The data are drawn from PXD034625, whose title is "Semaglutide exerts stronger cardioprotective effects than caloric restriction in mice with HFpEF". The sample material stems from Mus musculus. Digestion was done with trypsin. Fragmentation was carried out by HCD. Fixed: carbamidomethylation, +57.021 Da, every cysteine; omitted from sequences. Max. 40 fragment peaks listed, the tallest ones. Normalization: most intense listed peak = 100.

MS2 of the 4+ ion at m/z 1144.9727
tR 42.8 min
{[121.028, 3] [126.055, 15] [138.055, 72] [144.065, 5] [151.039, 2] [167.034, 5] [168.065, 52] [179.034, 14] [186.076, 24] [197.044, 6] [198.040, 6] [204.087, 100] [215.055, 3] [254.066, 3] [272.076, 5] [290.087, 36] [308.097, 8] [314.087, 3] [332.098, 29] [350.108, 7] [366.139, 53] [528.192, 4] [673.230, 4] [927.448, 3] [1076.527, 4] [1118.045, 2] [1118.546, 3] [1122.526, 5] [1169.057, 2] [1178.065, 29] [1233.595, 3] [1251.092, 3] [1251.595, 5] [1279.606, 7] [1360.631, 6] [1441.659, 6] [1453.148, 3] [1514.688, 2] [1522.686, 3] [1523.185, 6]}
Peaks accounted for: none
Hits: no peptide assigned
Measured neutral mass: 4575.862 Da